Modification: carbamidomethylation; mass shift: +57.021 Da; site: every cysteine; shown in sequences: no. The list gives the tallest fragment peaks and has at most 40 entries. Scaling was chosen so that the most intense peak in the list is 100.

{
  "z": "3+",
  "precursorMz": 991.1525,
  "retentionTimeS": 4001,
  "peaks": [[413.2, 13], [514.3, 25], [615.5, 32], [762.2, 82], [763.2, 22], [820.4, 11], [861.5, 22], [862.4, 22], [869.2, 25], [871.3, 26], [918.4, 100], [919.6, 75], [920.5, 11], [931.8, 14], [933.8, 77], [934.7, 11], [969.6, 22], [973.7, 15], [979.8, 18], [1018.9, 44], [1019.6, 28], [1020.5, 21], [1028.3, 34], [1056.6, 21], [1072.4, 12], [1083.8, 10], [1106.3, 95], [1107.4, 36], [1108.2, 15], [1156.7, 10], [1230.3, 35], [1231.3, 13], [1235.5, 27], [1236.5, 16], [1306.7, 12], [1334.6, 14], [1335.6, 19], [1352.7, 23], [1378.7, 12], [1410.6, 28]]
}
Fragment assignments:
413.2,y3
514.3,y4
615.5,y5
762.2,y6
763.2,y6 13C
861.5,y7 or b7
869.2,b16^2
918.4,y8 or b8
933.8,b17^2
1019.6,y9
1020.5,y9 13C
1235.5,y11
1236.5,y11 13C
1334.6,y12
1410.6,b26^2
Possible sequences:
- DPTNIK[Label:13C(6)]WGEAGAEYVVESTGVFTTMEK[Label:13C(6)]	90%
Mods: a heavy SILAC label on K6 and a heavy SILAC label on K27 | Molecular formula: C119[13C]12H199N31O45S | Monoisotopic mass: 2970.4360 Da | Precursor error: -0.1 ppm | Explained intensity: 46% | Bonds covered: 9 of 26 | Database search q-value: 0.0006

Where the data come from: Organism of origin: Mus musculus. The sample: treatment: pulsed SILAC heavy lysine diet. Protease used: trypsin. Ion dissociation was performed by CID. Fragments were measured at unit resolution, so match them within 0.5 m/z.